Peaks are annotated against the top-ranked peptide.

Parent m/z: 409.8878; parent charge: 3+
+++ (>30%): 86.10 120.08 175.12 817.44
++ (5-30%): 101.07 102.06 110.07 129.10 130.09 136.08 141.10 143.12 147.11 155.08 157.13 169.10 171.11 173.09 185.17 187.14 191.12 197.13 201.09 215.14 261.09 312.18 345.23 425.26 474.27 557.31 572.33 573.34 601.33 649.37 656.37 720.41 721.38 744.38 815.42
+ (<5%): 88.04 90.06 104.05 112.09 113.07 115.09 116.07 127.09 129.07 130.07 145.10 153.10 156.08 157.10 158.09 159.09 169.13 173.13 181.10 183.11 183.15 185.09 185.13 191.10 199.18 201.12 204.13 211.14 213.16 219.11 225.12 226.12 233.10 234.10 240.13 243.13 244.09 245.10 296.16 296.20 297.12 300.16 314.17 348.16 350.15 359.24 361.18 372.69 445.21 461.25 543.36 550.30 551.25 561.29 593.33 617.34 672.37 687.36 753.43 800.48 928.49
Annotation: 86.10 immonium L/I | 88.04 immonium D | 101.07 AG-CO internal | 102.06 immonium E | 110.07 immonium H | 112.09 immonium R-NH3 | 120.08 immonium F | 129.07 AG internal | 143.12 a2 | 153.10 b2-H2O | 157.13 IA-CO internal | 158.09 y1-NH3 | 171.11 b2 | 173.09 AE-CO internal | 175.12 y1 | 185.13 IA internal | 201.09 AE internal | 215.14 EI-CO internal | 225.12 EI-H2O internal | 243.13 EI internal | 244.09 AGD internal | 296.16 AEI-H2O internal | 300.16 b3 | 312.18 y2 | 314.17 AEI internal | 372.69 y6++ | 425.26 y3 | 572.33 y4 | 687.36 y5 | 744.38 y6 | 815.42 y7 | 928.49 y8
Assignment: VAEIAGDFLHR
Certainty: 99%
Modifications: none | Calculated monoisotopic mass: 1226.6408 Da | Precursor error: +0.7 ppm | Share of listed intensity explained: 52% | Bonds covered: 9 of 10 | Source protein: Phosphoserine phosphatase RsbU (rsbU1, A0ABY3YRT9) | Location: 132-142 | Organism: Streptomyces rimosus | Precursor neutral mass: 1226.642 Da | Residues whose order the peaks leave open: V1-A2

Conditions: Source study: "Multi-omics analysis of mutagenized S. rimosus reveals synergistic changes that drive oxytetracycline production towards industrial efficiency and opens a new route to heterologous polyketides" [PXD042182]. Taxon: Streptomyces rimosus subsp. rimosus. The sample: material: cells. The sample was digested using trypsin. Acquired on Q Exactive HF. Multiply charged fragments may be listed at their singly charged m/z, since the data were charge-deconvoluted.